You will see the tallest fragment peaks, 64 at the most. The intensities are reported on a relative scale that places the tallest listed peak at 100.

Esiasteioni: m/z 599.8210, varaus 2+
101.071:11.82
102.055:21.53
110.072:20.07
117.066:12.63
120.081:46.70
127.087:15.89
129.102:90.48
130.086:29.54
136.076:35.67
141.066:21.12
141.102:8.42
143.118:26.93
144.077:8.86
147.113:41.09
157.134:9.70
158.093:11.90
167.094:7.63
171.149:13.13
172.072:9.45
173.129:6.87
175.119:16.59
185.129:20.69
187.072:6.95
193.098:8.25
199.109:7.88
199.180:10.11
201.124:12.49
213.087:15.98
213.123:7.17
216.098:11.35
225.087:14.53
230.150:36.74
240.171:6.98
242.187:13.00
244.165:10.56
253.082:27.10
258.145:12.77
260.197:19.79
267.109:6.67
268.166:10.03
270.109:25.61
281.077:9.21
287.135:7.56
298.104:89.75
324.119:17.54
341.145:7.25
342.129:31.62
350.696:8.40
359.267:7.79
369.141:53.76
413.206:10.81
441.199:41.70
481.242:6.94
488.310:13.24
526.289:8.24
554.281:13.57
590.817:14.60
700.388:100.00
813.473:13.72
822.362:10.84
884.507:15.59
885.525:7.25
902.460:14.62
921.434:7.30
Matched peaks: 147.113 is y(1), 260.197 is y(2), 359.267 is y(3), 488.310 is y(4), 700.388 is y(6), 350.696 is y(6)++, 813.473 is y(7), 884.507 is y(8), 129.102 is y(1)-H2O, 130.086 is y(1)-NH3, 242.187 is y(2)-H2O, 298.104 is b(2)-NH3, 369.141 is b(3)-NH3, 481.242 is b(4)-H2O, 822.362 is b(7)-H2O, 921.434 is b(8)-H2O, 101.071 is a(1), 287.135 is a(2), 590.817 is precursor-H2O++, 324.119 is internal PDE-H2O, 342.129 is internal PDE, 441.199 is internal PDEV, 554.281 is internal PDEVI, 102.055 is immonium E
Leading candidate: QE(+57.02)AIPDEVIK - about even; else (+57.02)-QEAIPDEVIK - less likely
Too few site-determining ions to place the modification firmly.
Measured neutral mass: 1197.627 Da

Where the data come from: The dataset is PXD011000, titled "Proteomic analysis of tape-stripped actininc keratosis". Sample: Homo sapiens. Conditions of this sample: material: skin stratum corneum (tape strip); clinical group: actinic keratosis lesion. Protease for the digest: trypsin. Fragmentation was carried out by HCD, with Q Exactive as the instrument.